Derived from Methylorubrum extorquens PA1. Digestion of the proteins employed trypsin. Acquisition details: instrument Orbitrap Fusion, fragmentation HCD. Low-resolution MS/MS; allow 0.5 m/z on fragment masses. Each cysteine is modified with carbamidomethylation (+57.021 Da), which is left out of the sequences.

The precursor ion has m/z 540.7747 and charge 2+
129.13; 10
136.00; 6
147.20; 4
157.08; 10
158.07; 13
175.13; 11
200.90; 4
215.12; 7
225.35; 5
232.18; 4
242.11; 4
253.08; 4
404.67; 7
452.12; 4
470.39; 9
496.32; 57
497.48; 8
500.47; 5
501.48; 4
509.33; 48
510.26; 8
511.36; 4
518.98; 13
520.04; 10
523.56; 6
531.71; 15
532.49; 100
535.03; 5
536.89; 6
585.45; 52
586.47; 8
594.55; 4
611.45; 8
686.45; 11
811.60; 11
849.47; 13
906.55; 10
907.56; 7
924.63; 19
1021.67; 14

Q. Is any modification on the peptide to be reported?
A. No, none to report.

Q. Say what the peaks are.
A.
- a1, 129.13
- y1, 175.13
- y2-NH3, 215.12
- y2, 232.18
- b4, 470.39
- y4, 496.32
- y4 13C, 497.48
- precursor-H2O++, 531.71
- b5, 585.45
- b5 13C, 586.47
- y5, 611.45
- b6, 686.45
- y7, 811.60
- b7, 849.47
- b8, 906.55
- y8, 924.63

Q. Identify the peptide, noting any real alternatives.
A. RLAEDTYGR
Est. probability: 99%
Also possible: none